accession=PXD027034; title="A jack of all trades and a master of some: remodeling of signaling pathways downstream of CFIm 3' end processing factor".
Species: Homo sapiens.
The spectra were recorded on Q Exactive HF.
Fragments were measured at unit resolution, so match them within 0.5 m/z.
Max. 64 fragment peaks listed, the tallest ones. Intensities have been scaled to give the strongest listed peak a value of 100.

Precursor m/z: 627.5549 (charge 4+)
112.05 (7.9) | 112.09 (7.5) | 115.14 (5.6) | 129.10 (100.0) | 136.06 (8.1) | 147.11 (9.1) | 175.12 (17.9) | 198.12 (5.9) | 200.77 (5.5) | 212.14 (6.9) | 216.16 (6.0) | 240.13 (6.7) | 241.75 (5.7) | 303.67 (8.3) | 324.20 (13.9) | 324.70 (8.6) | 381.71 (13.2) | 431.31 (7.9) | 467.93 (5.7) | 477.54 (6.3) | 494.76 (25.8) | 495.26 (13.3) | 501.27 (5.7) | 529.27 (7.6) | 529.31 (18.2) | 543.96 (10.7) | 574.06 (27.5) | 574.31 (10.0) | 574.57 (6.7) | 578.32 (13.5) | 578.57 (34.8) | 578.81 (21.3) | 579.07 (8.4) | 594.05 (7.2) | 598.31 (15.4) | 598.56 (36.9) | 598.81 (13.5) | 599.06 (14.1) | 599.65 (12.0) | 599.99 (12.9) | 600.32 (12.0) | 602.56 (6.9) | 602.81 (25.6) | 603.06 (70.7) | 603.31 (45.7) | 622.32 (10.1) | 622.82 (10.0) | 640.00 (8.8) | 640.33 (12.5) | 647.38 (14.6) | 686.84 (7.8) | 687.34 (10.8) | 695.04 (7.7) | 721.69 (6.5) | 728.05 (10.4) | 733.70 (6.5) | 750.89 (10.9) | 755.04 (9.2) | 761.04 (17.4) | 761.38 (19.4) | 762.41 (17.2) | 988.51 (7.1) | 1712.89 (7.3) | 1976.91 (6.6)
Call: no confident match
Observed mass: 2506.190 Da